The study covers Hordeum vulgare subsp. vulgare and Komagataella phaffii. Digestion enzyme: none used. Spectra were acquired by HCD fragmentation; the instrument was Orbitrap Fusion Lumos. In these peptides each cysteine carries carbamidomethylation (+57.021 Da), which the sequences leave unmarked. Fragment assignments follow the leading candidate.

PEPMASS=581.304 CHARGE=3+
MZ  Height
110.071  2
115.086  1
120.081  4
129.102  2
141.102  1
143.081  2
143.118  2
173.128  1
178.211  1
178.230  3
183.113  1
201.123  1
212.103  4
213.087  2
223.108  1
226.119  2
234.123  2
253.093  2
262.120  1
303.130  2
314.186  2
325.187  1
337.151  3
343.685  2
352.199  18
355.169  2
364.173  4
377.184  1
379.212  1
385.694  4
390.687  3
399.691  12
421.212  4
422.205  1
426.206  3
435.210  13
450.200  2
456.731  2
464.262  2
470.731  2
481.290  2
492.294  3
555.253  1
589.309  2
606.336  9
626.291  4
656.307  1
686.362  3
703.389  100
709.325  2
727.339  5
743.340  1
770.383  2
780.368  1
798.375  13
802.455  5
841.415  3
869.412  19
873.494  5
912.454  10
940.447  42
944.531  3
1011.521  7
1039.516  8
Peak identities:
- internal AA-CO, 115.086
- immonium F, 120.081
- a2, 141.102
- internal AA, 143.081
- b4-NH3(2+), 212.103
- internal PD, 213.087
- y2, 223.108
- internal PNI, 325.187
- y6-NH3(2+), 343.685
- y6(2+), 352.199
- b7-H2O(2+), 355.169
- b7(2+), 364.173
- y3, 379.212
- b8-H2O(2+), 390.687
- b8(2+), 399.691
- b9-H2O(2+), 426.206
- b9(2+), 435.210
- b10(2+), 470.731
- internal PNIR, 481.290
- y4, 492.294
- internal PDRAD, 555.253
- y5-NH3, 589.309
- y5, 606.336
- b6, 626.291
- y6-NH3, 686.362
- y6, 703.389
- b7-H2O, 709.325
- b7, 727.339
- a8, 770.383
- b8-H2O, 780.368
- b8, 798.375
- y7, 802.455
- a9, 841.415
- b9, 869.412
- y8, 873.494
- a10, 912.454
- b10, 940.447
- y9, 944.531
- a11, 1011.521
- b11, 1039.516
Candidate peptides:
  APDRADTAAAVPNIRFG (99%)
Modifications: none
Calculated mass: 1740.8907 Da
Bond coverage: 10 of 16
Neutral mass: 1740.890 Da